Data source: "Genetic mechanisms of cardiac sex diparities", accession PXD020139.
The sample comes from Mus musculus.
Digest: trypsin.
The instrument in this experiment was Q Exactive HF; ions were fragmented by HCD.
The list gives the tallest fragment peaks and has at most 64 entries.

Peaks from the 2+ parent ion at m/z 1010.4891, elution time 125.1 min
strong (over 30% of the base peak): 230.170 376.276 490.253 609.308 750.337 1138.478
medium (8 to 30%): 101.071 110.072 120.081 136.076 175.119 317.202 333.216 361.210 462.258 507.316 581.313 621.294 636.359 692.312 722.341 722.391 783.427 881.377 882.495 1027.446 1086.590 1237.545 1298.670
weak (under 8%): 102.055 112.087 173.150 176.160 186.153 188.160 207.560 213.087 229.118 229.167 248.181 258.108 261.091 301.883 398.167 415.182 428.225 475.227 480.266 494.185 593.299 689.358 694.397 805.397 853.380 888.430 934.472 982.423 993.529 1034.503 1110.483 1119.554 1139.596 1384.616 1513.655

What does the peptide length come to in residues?
Residue count: 12.

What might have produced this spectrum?
(tmt)-MEMEMEQVFEMK(tmt) (near certain, 99%)

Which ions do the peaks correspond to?
y1 (376.276); y2 (507.316); y3 (636.359); y4 (783.427); y5 (882.495); y7 (1139.596); b1 (361.210); b2 (490.253); b3 (621.294); b4 (750.337); b5 (881.377); b7 (1138.478); b8 (1237.545); b9 (1384.616); b10 (1513.655); y6-NH3 (993.529); a1 (333.216); a2 (462.258); a3 (593.299); a4 (722.341); a5 (853.380); a7 (1110.483); internal EQ (258.108); internal EM (261.091); Imm-Q (101.071); Imm-E (102.055); Imm-F (120.081); whole tag (230.170)